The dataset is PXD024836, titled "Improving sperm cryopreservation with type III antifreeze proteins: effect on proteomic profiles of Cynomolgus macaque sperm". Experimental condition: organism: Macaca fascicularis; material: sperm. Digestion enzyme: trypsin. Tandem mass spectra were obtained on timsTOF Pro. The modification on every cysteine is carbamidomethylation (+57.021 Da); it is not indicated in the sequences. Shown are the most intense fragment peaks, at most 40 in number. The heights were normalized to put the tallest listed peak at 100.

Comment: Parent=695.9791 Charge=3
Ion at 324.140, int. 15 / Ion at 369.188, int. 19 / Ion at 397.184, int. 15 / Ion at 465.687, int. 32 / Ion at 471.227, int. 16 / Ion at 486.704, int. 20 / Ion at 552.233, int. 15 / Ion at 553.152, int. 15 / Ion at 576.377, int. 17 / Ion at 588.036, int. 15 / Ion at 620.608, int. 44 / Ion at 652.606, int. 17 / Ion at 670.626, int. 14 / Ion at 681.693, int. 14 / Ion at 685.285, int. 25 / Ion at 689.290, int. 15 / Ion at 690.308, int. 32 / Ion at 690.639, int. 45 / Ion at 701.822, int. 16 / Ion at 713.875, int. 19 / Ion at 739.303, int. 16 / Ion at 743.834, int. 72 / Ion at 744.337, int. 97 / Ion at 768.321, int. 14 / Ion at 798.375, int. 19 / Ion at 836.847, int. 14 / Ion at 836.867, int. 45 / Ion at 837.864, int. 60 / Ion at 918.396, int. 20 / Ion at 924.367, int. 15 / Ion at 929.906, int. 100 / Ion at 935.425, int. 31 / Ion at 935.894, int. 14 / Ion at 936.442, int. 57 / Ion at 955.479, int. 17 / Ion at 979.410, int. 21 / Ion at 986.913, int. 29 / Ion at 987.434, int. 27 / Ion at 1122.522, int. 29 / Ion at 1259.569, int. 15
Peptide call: LNWGEPMHWHIDMYTR [tentative] or LNWGEPMHWHLDMYTR [doubtful]
The I/L forms fit the peaks equally well.
Ions assigned for the leading candidate:
685.29,y5
798.38,y6
935.43,y7
743.83,y11^2+
836.87,y13^2+
929.91,y14^2+
986.91,y15^2+
471.23,b4
918.40,y7-17
397.18,b3-17
690.31,precursor-17^3+
552.23,internal PMHW
689.29,internal PMHWH
690.64,precursor-17^3+ M+1
744.34,y11^2+ M+1